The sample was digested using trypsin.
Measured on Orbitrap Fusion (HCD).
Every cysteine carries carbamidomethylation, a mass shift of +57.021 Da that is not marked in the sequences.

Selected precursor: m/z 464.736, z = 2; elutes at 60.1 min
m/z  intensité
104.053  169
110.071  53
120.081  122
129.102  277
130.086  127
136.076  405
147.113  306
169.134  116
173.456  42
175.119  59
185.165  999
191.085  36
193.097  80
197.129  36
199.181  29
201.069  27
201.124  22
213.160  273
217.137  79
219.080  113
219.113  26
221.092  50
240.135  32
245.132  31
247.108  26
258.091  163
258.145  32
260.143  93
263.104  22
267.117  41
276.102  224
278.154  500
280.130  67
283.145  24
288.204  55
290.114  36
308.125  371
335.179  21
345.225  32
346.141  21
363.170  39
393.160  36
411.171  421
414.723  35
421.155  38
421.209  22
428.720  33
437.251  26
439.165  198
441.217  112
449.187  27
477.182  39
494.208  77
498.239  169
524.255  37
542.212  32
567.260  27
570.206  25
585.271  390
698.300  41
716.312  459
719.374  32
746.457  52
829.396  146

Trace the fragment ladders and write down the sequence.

Precursor record: m/z 464.736 | charge 2+ | neutral mass 927.457 Da.

y series, read from the C-terminus, starting from water plus a proton (19.018):
y1 147.113: +128.095 = K
y2 278.154: +131.041 = M
y3 441.217: +163.063 = Y
y4 498.239: +57.022 = G
y5 585.271: +87.032 = S
y6 716.312: +131.041 = M
y7 829.396: +113.084 = L/I
The last y ion falls 99.07 short of MH+, which corresponds to V

The peptide VLMSGYMK is the match, with a theoretical mass of 927.456 Da. The mass differences alone cannot distinguish L from I.

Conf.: high
Peak assignments: immonium M at 104.05, y_1-H2O at 129.10, y_1-NH3 at 130.09, immonium Y at 136.08, y_1 at 147.11, a_2 at 185.17, int. MS-CO at 191.09, int. GY-CO at 193.10, int. MS-H2O at 201.07, b_2 at 213.16, int. LM-CO at 217.14, int. MS at 219.08, int. GY at 221.09, int. LM at 245.13, int. MSG-H2O at 258.09, y_2-H2O at 260.14, int. MSG at 276.10, y_2 at 278.15, int. SGY-H2O at 290.11, int. SGY at 308.13, int. MSGY at 439.17, y_3 at 441.22, y_4 at 498.24, y_5-H2O at 567.26, y_5 at 585.27, y_6-H2O at 698.30, y_6 at 716.31, y_7 at 829.40